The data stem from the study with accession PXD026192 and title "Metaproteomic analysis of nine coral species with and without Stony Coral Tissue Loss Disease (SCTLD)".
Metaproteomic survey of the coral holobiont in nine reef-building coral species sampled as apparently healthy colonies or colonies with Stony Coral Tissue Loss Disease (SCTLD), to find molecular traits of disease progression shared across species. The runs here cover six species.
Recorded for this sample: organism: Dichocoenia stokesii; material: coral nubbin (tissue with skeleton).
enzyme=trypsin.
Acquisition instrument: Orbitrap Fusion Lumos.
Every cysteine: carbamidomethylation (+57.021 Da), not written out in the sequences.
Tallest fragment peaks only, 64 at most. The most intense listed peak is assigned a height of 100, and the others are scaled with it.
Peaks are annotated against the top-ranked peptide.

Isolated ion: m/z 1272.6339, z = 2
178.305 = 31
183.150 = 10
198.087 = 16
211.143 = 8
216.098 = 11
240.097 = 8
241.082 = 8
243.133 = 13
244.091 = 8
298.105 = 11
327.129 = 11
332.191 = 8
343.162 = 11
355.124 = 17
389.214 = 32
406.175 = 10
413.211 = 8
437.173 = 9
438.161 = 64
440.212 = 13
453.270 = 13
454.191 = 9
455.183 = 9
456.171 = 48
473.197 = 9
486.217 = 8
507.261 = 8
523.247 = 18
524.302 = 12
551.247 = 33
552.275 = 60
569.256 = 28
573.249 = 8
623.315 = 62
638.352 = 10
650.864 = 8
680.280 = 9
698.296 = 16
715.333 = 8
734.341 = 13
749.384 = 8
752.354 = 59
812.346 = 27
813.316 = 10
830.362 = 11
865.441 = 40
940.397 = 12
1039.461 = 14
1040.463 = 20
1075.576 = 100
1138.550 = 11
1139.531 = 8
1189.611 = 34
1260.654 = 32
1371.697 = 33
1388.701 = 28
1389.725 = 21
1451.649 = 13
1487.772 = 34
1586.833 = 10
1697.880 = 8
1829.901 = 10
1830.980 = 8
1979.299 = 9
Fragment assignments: internal-PI-CO = 183.150, internal-GGT-H2O = 198.087, internal-PI = 211.143, internal-GGT = 216.098, b(2)-H2O = 240.097, b(2)-NH3 = 241.082, internal-LE = 243.133, internal-DQ = 244.091, b(3)-NH3 = 298.105, y(3) = 332.191, internal-DQV = 343.162, b(4)-NH3 = 355.124, y(4) = 389.214, internal-VQAN = 413.211, internal-PILE = 453.270, b(5)-H2O = 455.183, b(5)-NH3 = 456.171, b(5) = 473.197, internal-LEDQ = 486.217, internal-PILEA = 524.302, y(5) = 552.275, b(6)-NH3 = 569.256, y(6) = 623.315, b(7)-NH3 = 698.296, b(7) = 715.333, y(7)-H2O = 734.341, y(7) = 752.354, b(8)-H2O = 812.346, b(8)-NH3 = 813.316, b(8) = 830.362, y(8) = 865.441, b(9)-H2O = 940.397, b(10)-H2O = 1039.461, b(10)-NH3 = 1040.463, y(10) = 1075.576, b(11)-H2O = 1138.550, b(11)-NH3 = 1139.531, y(11) = 1189.611, y(12) = 1260.654, y(13)-NH3 = 1371.697, y(13) = 1388.701, b(14)-H2O = 1451.649, y(14) = 1487.772, y(15) = 1586.833, y(16)-NH3 = 1697.880
Peptide call: QEGGTLEDQVVQANPILEAYGNAK - confident, 99%
Bond coverage: 15 of 23
Residues whose order the peaks leave open: Q1-T5, L6-E7, P15-I16, N22-K24